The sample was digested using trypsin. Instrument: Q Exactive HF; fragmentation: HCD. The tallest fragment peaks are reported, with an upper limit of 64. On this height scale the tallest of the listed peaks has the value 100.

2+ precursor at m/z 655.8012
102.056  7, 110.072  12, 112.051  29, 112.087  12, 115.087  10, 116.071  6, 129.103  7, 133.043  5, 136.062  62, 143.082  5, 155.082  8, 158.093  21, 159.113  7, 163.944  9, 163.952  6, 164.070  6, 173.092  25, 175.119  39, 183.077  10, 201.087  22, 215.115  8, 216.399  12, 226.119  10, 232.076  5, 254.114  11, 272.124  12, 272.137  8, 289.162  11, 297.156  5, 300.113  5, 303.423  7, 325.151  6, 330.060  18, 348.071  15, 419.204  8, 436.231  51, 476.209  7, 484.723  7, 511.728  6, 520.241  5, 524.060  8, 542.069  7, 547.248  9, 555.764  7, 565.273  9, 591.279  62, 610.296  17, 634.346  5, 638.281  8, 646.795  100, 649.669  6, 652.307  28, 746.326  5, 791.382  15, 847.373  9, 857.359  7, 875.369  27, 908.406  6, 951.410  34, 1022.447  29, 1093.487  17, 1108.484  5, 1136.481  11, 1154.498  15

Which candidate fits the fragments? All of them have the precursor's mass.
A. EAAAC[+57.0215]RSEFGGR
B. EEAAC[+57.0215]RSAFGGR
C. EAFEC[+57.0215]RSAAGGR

(A)

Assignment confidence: 99%
Peak identities:
| m/z | ion |
|---|---|
| 102.056 | a1 |
| 112.087 | immonium R-NH3 |
| 115.087 | int AA-CO |
| 133.043 | immonium C(cam) |
| 143.082 | int AA |
| 158.093 | y1-NH3 |
| 173.092 | a2 |
| 175.119 | y1 |
| 183.077 | b2-H2O |
| 201.087 | b2 |
| 215.115 | y2-NH3 |
| 232.076 | int AC[+57.0215] |
| 254.114 | b3-H2O |
| 272.124 | b3 |
| 272.137 | y3-NH3 |
| 289.162 | y3 |
| 325.151 | b4-H2O |
| 419.204 | y4-NH3 |
| 436.231 | y4 |
| 476.209 | y8-NH3++ |
| 484.723 | y8++ |
| 511.728 | b9++ |
| 520.241 | y9++ |
| 547.248 | y10-NH3++ |
| 555.764 | y10++ |
| 565.273 | y5 |
| 591.279 | y11++ |
| 646.795 | parent-H2O++ |
| 652.307 | y6 |
| 746.326 | b7 |
| 791.382 | y7-NH3 |
| 847.373 | a8 |
| 857.359 | b8-H2O |
| 875.369 | b8 |
| 951.410 | y8-NH3 |
| 1022.447 | b9 |
| 1093.487 | y10-NH3 |
| 1108.484 | a11 |
| 1136.481 | b11 |